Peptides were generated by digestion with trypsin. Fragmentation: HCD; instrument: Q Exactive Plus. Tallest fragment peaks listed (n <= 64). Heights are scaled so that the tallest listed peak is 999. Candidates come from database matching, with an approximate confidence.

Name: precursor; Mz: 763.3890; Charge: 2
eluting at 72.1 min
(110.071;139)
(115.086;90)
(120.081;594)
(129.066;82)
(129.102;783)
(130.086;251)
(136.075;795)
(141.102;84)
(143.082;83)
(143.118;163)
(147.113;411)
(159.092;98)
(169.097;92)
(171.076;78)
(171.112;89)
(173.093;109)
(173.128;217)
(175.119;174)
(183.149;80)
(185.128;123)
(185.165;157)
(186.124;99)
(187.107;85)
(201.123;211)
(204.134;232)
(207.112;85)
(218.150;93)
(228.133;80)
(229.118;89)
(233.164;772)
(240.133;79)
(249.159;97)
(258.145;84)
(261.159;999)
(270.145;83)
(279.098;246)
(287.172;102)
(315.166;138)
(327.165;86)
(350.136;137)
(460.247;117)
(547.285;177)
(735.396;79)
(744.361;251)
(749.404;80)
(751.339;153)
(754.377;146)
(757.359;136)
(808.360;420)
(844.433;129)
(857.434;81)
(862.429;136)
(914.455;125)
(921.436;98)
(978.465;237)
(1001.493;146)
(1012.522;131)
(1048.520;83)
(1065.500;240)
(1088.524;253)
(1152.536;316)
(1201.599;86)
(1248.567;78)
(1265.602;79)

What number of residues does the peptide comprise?
Residues: 16.

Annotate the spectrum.
147.113: y1; 204.134: y2; 460.247: y5; 547.285: y6; 751.339: y8; 808.360: y9; 921.436: y10; 978.465: y11; 1065.500: y12; 1152.536: y13; 1265.602: y14; 261.159: b2; 129.102: y1-H2O; 130.086: y1-NH3; 186.124: y2-H2O; 187.107: y2-NH3; 315.166: y3-NH3; 744.361: y9-CH4SO; 1001.493: y12-CH4SO; 1088.524: y13-CH4SO; 1048.520: b11-H2O; 233.164: a2; 754.377: precursor-H2O^2; 129.066: int. GA; 143.118: int. GL-CO; 171.112: int. GL; 173.128: int. IS-CO; 201.123: int. IS; 228.133: int. GLG; 240.133: int. SGL-H2O; 258.145: int. SGL; 120.081: immonium F

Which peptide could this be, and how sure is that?
  LFISSGLGGM(+15.99)SGAQGK (0.99)

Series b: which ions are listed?
b2.

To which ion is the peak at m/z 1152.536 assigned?
The identity of the m/z 1152.536 peak is y13: the last 13 residues (SSGLGGMSGAQGK), charge 1+.